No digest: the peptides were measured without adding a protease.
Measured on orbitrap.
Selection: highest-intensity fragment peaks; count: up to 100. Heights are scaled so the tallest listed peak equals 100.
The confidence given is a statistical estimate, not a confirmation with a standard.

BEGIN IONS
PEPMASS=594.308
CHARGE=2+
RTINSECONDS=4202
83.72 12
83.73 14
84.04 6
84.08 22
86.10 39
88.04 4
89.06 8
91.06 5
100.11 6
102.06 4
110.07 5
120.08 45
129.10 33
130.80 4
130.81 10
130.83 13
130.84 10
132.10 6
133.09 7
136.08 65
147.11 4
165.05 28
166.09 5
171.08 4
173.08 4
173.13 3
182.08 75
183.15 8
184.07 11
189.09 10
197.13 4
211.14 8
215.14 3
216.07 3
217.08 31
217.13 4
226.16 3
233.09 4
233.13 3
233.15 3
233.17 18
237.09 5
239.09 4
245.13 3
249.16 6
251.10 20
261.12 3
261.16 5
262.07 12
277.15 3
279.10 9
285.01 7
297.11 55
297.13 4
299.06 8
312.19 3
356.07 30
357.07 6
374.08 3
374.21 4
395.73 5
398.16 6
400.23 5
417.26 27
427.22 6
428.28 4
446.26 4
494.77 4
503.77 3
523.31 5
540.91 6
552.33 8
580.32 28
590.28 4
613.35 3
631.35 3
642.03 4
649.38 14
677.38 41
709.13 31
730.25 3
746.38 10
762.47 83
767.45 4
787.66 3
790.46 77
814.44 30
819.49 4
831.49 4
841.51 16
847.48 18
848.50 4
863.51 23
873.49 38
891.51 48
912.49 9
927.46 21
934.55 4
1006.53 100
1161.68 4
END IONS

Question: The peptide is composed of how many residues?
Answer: It has 9 residues.

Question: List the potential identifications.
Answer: FLRYPLTDY
Chance of being right: 99%

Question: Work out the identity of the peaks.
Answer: 1006.53 (b8) | 762.47 (a6) | 790.46 (b6) | 182.08 (y1) | 136.08 (immonium Y) | 297.11 (y2) | 891.51 (b7) | 120.08 (immonium F) | 677.38 (b5) | 86.10 (immonium L/I) | 873.49 (b7-H2O) | 217.08 (int(TD)) | 580.32 (b4) | 417.26 (b3) | 863.51 (a7) | 927.46 (y7) | 233.17 (a2) | 649.38 (a5) | 189.09 (int(TD-CO)) | 279.10 (y2-H2O) | 183.15 (int(PL-CO)) | 211.14 (int(PL)) | 552.33 (a4) | 427.22 (int(PLTD)) | 398.16 (y3) | 261.16 (b2) | 400.23 (b3-NH3) | 395.73 (b6++) | 446.26 (b7++) | 494.77 (b8-H2O++) | 374.21 (int(YPL)) | 197.13 (int(LT-H2O)) | 88.04 (immonium D) | 590.28 (y5-H2O) | 233.13 (int(YP-CO)) | 503.77 (b8++) | 261.12 (int(YP)) | 312.19 (int(PLT)) | 215.14 (int(LT))

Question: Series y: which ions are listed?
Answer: y1, y2, y3 and y7.

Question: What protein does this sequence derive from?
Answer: Interferon-induced transmembrane protein 10 (IFITM10, A6NMD0), residues 220 to 228.